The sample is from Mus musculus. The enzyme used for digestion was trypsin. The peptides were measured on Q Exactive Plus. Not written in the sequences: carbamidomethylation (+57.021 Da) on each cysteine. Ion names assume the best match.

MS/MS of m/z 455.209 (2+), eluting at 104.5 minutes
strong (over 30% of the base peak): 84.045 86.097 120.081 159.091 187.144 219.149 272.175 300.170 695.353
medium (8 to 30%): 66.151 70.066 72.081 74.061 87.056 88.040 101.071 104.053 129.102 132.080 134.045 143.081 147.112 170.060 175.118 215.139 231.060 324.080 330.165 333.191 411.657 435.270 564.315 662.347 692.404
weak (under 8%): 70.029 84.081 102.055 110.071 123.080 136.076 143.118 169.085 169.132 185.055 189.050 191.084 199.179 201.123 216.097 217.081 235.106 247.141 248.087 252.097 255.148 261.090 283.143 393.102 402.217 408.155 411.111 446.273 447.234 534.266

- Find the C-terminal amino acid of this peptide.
  Aspartate [D].

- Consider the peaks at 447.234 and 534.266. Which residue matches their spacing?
  Between the peaks lies a gap of 87.032, matching serine (S), for which the residue mass is 87.032.

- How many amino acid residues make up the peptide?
  Its length is 7 residues.

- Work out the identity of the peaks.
  84.045 = imm Q-NH3, 86.097 = imm L/I, 87.056 = imm N, 88.040 = imm D, 101.071 = imm Q, 120.081 = imm F, 134.045 = y1, 159.091 = imm W, 231.060 = y2-NH3, 248.087 = y2, 272.175 = a2, 300.170 = b2, 447.234 = b3, 534.266 = b4

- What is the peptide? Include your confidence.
  WIFSQND (95%)

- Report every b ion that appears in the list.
  b2, b3 and b4.

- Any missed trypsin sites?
  It has none.

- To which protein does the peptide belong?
  Polypeptide N-acetylgalactosaminyltransferase 3 (Galnt3, P70419), residues 627 to 633.

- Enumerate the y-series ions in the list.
  y1 and y2.